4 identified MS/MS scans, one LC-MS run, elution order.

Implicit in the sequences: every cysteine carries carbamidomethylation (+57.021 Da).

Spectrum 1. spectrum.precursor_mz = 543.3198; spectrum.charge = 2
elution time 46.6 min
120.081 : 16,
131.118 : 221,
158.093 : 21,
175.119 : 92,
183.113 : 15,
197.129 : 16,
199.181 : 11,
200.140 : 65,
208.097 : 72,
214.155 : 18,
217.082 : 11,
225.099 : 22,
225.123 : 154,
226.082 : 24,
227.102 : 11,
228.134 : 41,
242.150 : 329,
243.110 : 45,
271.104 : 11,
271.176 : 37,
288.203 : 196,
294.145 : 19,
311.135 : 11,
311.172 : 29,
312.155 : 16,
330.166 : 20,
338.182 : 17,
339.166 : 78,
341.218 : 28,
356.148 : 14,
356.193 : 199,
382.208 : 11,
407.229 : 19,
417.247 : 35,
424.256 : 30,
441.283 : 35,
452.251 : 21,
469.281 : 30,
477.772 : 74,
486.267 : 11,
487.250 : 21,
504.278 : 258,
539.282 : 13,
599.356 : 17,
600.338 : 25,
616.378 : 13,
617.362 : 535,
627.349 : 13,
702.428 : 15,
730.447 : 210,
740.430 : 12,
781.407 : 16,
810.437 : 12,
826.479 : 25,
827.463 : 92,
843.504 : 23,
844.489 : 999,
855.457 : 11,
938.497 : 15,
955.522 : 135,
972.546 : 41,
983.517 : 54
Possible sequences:
* LQNILSQ[Deamidated]LR (0.99)
Mods: deamidation on Q7 | Formula: C47H84N14O15 | Intensity explained: 84% | Protein's organism: Homo sapiens | Neutral mass: 1084.625 Da
Interpreted peaks: [(175.119, "y1"), (288.203, "y2"), (417.247, "y3"), (504.278, "y4"), (617.362, "y5"), (730.447, "y6"), (844.489, "y7"), (972.546, "y8"), (242.150, "b2"), (356.193, "b3"), (469.281, "b4"), (158.093, "y1-NH3"), (271.176, "y2-NH3"), (486.267, "y4-H2O"), (487.250, "y4-NH3"), (599.356, "y5-H2O"), (600.338, "y5-NH3"), (826.479, "y7-H2O"), (827.463, "y7-NH3"), (955.522, "y8-NH3"), (477.772, "y8-H2O++"), (225.123, "b2-NH3"), (338.182, "b3-H2O"), (339.166, "b3-NH3"), (452.251, "b4-NH3"), (781.407, "b7-NH3"), (214.155, "a2"), (441.283, "a4"), (200.140, "NI-CO internal"), (217.082, "SQ[Deamidated] internal"), (228.134, "NI internal"), (243.110, "QN internal"), (312.155, "LSQ[Deamidated]-H2O internal"), (330.166, "LSQ[Deamidated] internal"), (341.218, "NIL internal")]

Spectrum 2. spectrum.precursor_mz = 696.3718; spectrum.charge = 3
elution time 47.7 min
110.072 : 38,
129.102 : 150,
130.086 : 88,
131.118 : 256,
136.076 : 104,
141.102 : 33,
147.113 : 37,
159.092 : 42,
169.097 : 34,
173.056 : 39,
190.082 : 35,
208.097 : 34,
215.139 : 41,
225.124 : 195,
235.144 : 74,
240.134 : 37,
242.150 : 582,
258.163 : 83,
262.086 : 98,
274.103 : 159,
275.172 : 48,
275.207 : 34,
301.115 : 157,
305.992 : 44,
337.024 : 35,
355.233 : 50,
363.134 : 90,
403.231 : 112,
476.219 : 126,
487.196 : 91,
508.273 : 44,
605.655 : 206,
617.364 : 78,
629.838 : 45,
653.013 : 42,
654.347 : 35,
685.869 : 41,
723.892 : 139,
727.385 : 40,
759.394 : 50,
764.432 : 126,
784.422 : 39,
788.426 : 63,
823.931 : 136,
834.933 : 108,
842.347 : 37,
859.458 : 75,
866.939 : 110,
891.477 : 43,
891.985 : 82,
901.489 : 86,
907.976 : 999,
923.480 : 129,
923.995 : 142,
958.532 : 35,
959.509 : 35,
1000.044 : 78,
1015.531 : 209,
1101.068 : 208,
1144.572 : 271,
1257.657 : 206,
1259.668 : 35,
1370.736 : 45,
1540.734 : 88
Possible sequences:
* LQLTNM[Oxidation]IIEGGHFTLGAQK (0.99)
Mods: oxidation on M6 | Formula: C92H151N25O28S | Intensity explained: 44% | Protein's organism: Homo sapiens | Neutral mass: 2086.094 Da
Interpreted peaks: [(147.113, "y1"), (275.172, "y2"), (403.231, "y4"), (617.364, "y6"), (764.432, "y7"), (901.489, "y8"), (1015.531, "y10"), (508.273, "y10++"), (1144.572, "y11"), (1257.657, "y12"), (1370.736, "y13"), (685.869, "y13++"), (759.394, "y14++"), (866.939, "y16++"), (923.480, "y17++"), (242.150, "b2"), (355.233, "b3"), (129.102, "y1-H2O"), (130.086, "y1-NH3"), (891.477, "y17-CH4SO++"), (225.124, "b2-NH3"), (1259.668, "b12-CH4SO"), (363.134, "TNM[Oxidation] internal"), (476.219, "LTNM[Oxidation] internal"), (110.072, "imm. H"), (891.985, "y17-CH4SO++ isotope")]

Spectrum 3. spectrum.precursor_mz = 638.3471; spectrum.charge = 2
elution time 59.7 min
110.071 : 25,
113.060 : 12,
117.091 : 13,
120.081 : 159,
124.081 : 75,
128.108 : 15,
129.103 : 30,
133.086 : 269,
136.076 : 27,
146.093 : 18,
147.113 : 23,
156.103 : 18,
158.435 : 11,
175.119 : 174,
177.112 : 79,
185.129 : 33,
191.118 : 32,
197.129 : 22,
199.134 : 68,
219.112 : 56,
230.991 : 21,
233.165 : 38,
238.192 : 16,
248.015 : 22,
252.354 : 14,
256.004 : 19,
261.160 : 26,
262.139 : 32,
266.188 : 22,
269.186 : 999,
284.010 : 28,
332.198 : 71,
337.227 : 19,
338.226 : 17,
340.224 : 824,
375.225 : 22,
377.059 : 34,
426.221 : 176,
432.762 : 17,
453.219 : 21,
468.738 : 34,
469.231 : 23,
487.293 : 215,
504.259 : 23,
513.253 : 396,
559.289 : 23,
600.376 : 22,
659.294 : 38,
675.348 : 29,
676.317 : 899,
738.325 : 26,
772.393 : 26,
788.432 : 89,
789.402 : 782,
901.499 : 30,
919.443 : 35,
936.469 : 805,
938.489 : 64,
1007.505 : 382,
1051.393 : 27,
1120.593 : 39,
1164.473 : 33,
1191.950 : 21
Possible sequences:
* [Acetyl]-LLAFLYSGGHR (0.99)
Mods: acetylation on the N-terminus | Formula: C60H90N16O15 | Intensity explained: 83% | Protein's organism: Homo sapiens | Neutral mass: 1274.680 Da
Interpreted peaks: [(175.119, "y1"), (426.221, "y4"), (513.253, "y5"), (676.317, "y6"), (789.402, "y7"), (936.469, "y8"), (468.738, "y8++"), (1007.505, "y9"), (504.259, "y9++"), (1120.593, "y10"), (156.103, "b1"), (269.186, "b2"), (340.224, "b3"), (487.293, "b4"), (600.376, "b5"), (659.294, "y6-NH3"), (919.443, "y8-NH3"), (128.108, "a1"), (185.129, "LA internal"), (191.118, "AF-CO internal"), (219.112, "AF internal"), (233.165, "FL-CO internal"), (261.160, "FL internal"), (332.198, "LAF internal"), (110.071, "imm. H"), (120.081, "imm. F"), (136.076, "imm. Y")]

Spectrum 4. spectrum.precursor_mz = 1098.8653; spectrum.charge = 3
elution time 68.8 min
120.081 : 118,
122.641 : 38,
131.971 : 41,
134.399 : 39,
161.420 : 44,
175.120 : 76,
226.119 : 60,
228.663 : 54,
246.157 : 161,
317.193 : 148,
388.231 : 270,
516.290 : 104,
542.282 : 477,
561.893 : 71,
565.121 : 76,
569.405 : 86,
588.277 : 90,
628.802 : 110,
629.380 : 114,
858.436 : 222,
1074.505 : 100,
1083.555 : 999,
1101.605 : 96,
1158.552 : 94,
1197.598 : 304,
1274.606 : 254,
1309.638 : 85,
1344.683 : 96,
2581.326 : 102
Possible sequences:
* AGGVGM[Oxidation]NLTAADTVIFVDSDFNPQNDLQAAAR (0.90)
Mods: oxidation on M6 | Formula: C140H220N40O50S | Intensity explained: 68% | Protein's organism: Homo sapiens | Neutral mass: 3293.574 Da
Interpreted peaks: [(175.120, "y1"), (246.157, "y2"), (317.193, "y3"), (388.231, "y4"), (516.290, "y5"), (629.380, "y6"), (1083.555, "y10"), (542.282, "y10++"), (1197.598, "y11"), (1274.606, "b14"), (226.119, "PQ internal"), (120.081, "imm. F")]

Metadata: This sample is of Homo sapiens origin. Proteins were cut into peptides with trypsin. The experiment used HCD for fragmentation.